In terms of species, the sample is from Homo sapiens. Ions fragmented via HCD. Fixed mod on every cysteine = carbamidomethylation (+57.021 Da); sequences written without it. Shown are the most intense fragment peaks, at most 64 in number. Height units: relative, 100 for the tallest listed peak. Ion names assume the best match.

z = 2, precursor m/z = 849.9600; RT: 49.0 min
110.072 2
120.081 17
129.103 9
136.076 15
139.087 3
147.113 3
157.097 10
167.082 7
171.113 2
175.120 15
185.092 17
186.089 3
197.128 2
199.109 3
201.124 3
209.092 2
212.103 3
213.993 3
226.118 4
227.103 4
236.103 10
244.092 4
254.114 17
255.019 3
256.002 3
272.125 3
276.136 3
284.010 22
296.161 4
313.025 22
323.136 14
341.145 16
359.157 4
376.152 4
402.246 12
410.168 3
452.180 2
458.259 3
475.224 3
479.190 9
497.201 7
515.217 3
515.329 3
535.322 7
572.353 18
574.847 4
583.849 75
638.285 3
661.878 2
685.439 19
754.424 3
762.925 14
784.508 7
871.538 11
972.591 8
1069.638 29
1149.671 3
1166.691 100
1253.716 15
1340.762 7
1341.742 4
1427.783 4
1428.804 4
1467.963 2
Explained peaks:
175.120 → y1
402.246 → y4
515.329 → y5
572.353 → y6
685.439 → y7
784.508 → y8
871.538 → y9
972.591 → y10
1069.638 → y11
535.322 → y11²⁺
1166.691 → y12
583.849 → y12²⁺
1253.716 → y13
1340.762 → y14
1427.783 → y15
762.925 → y16²⁺
272.125 → b3
359.157 → b4
1149.671 → y12-NH3
574.847 → y12-H2O²⁺
661.878 → y14-H2O²⁺
254.114 → b3-H2O
341.145 → b4-H2O
515.217 → b6-H2O
157.097 → int. SP-CO
167.082 → int. SP-H2O
171.113 → int. LG
185.092 → int. SP
199.109 → int. PT
296.161 → int. PPT
Match: SSPSSSPPTSVLGLGGLR
Posterior probability: 99%
Modified residues: none; Chemical formula: C72H123N21O26; Monoisotopic mass: 1697.8948 Da; Precursor mass error: +6.3 ppm; Source protein: Dual specificity protein phosphatase 7 (DUSP7, Q16829); Species: Homo sapiens; Measured neutral mass: 1697.905 Da; Residues whose order the peaks leave open: G15-L17